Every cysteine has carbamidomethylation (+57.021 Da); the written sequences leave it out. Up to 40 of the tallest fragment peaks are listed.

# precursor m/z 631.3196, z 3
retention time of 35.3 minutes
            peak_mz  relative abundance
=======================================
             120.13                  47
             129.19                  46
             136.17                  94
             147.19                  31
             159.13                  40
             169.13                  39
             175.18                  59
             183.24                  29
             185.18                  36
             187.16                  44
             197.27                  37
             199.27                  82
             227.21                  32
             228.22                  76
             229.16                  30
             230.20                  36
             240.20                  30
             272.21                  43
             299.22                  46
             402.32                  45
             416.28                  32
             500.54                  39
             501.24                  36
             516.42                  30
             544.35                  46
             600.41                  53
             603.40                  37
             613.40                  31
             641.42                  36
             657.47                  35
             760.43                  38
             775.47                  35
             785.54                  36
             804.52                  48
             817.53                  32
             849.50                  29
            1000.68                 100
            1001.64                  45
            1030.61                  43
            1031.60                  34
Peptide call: VQNAMYNASQQLQQIR
Assignment confidence: 99%
Modifications: none
Precursor mass error: -0.0 ppm
Cleavages seen: 6 of 15
Protein: Mechanosensitive channel MscK (mscK, P77338)
Location: 168-183
Taxon: Escherichia coli
Neutral mass: 1890.937 Da
Residues whose order the peaks leave open: V1-Q2, N3-A8, S9-Q10, L12-Q13, Q14-I15
Peak assignments:
m/z 175.18: y1
m/z 416.28: y3
m/z 657.47: y5
m/z 785.54: y6
m/z 1000.68: y8
m/z 501.24: y8(2+)
m/z 228.22: b2
m/z 516.42: a5
m/z 544.35: y4 or b5
m/z 136.17: imm(Y)
m/z 1001.64: y8 M+1

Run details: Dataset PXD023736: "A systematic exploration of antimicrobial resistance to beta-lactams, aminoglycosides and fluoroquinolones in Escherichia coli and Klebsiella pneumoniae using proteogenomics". Taxonomy: Escherichia coli. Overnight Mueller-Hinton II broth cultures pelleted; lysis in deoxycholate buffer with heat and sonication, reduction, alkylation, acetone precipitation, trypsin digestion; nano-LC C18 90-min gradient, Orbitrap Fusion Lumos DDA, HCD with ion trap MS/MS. Recorded for this sample: material: cell pellet; medium: Mueller-Hinton II broth; time: overnight culture. Digestion enzyme: trypsin. Which instrument and fragmentation? Orbitrap Fusion Lumos and HCD. MS2 resolution: low (0.5 m/z tolerance).